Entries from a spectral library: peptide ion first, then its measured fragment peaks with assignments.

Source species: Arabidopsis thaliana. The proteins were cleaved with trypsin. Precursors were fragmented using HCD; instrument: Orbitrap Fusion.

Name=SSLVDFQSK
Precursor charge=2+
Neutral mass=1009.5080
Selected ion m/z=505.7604
84.044: 48 (immonium Q-NH3)
86.096: 1000 (immonium L/I)
92.973: 29
101.071: 91 (immonium Q)
102.055: 81
110.071: 89
120.081: 105 (immonium F)
129.066: 94
129.102: 70 (y1-H2O)
130.086: 35 (y1-NH3)
147.076: 271 (a2)
147.113: 62 (y1)
156.076: 240
157.061: 42 (b2-H2O)
167.080: 32
173.128: 116 (internal SL-CO)
175.071: 241 (b2)
181.633: 149
185.165: 179 (internal LV-CO)
201.123: 96 (internal SL)
212.102: 157
213.161: 62 (internal LV)
217.119: 215 (y2-NH3)
234.145: 175 (y2)
235.108: 48 (internal DF-CO)
246.546: 34
263.105: 63 (internal DF)
270.145: 434 (b3-H2O)
276.134: 78 (internal FQ)
283.140: 62
288.156: 151 (b3)
309.155: 36
317.615: 32
326.181: 64
328.185: 44 (internal LVD)
344.194: 61 (y3-H2O)
345.178: 92 (y3-NH3)
362.203: 90 (y3)
379.200: 58
384.627: 30
391.163: 73 (internal DFQ)
397.217: 44
418.728: 39 (y7²⁺)
475.249: 37
509.273: 367 (y4)
533.286: 44
607.268: 49 (y5-NH3)
624.299: 873 (y5)
657.342: 37
706.331: 39
723.368: 852 (y6)
728.363: 44
739.560: 32
765.405: 36
766.408: 165
793.395: 45
794.406: 143
799.411: 39
836.452: 242 (y7)
922.647: 36
923.485: 46 (y8)
996.335: 39
Certainty: 0.99

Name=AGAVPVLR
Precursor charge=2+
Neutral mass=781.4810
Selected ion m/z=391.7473
72.076: 13
72.081: 207 (immonium V)
86.096: 42 (immonium L/I)
101.071: 44 (a2)
102.055: 15
120.080: 37
129.066: 205 (b2)
129.102: 13
136.075: 12
143.117: 99
155.081: 179
156.113: 26
158.092: 26 (y1-NH3)
169.133: 82 (internal VP-CO)
172.109: 11 (a3)
175.086: 11
175.119: 180 (y1)
181.634: 23
183.112: 20
197.128: 98 (internal VP)
200.103: 393 (b3)
200.137: 19
213.160: 13 (internal VL)
228.133: 15 (internal GAV)
228.171: 20
235.107: 183
242.665: 140 (y4²⁺)
254.149: 18
271.176: 179 (y2-NH3)
288.202: 51 (y2)
299.172: 10 (b4)
310.212: 30 (internal PVL)
370.243: 16 (y3-NH3)
387.270: 69 (y3)
424.289: 13
466.313: 20 (y4-H2O)
467.295: 93 (y4-NH3)
484.322: 1000 (y4)
583.390: 70 (y5)
654.428: 44 (y6)
709.138: 11
711.447: 51 (y7)
Certainty: 0.99